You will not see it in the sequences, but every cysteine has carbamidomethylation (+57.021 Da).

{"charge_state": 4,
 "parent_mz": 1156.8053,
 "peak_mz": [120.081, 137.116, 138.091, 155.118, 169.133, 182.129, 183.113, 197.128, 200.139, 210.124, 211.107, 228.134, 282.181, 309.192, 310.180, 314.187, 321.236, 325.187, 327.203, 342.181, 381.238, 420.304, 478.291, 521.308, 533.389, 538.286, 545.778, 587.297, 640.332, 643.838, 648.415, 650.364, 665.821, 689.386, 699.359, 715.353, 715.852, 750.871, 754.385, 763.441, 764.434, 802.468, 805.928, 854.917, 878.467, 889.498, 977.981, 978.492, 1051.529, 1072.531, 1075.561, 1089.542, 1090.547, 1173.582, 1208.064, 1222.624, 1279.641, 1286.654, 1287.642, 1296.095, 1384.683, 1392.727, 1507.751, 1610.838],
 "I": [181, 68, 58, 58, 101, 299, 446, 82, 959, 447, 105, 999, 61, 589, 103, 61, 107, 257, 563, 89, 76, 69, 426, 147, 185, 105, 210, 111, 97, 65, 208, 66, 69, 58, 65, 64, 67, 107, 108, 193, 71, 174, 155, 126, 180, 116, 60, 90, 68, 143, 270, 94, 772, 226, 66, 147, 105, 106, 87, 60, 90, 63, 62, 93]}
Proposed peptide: no confident match

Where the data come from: Source species: Homo sapiens. Measurements were performed with Orbitrap Fusion as the instrument.